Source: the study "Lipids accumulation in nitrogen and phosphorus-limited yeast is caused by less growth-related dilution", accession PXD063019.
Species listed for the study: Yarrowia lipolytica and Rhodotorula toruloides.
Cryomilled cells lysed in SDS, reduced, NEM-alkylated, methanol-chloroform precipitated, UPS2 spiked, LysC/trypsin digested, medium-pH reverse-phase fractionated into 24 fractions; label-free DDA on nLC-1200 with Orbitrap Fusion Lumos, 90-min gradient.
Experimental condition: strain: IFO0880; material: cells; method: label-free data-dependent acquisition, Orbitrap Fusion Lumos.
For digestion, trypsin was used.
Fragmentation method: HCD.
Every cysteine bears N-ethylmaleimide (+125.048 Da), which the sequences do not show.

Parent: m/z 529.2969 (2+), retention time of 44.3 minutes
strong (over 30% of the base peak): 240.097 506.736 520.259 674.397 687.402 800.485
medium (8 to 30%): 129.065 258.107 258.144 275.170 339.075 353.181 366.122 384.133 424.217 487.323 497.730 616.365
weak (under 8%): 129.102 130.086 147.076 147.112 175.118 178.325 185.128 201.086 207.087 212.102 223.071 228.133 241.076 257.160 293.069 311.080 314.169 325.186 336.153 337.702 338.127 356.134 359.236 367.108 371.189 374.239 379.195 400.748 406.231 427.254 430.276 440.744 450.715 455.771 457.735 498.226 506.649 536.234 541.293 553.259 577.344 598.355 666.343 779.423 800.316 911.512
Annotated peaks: y1 +K (147.112) | y2 +Q (275.170) | y3 +V (374.239) | y4 +L (487.323) | y5 +E (616.365) | y6 +A (687.402) | y7 +L (800.485) | y7++ (400.748) | b2 +EQ (258.107) | b3 +L (371.189) | y1-H2O (129.102) | y1-NH3 (130.086) | y2-H2O (257.160) | y2-NH3 (258.144) | y5-H2O (598.355) | y8-NH3 (911.512) | y8-H2O++ (455.771) | b2-H2O (240.097) | b3-H2O (353.181) | b4-H2O (424.217) | b5-H2O (553.259) | b6-H2O (666.343) | LA internal (185.128) | AE internal (201.086) | VQ internal (228.133) | LAE internal (314.169) | LAEL internal (427.254)
What it could be:
- EQLAELVQK | confident, 99%
Molecular formula: C46H80N12O16
Monoisotopic mass: 1056.5815 Da
Precursor mass error: -2.2 ppm
Bond coverage: 7 of 8
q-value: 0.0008
Observed mass: 1056.579 Da
Order not fixed by the main ion series: E1-Q2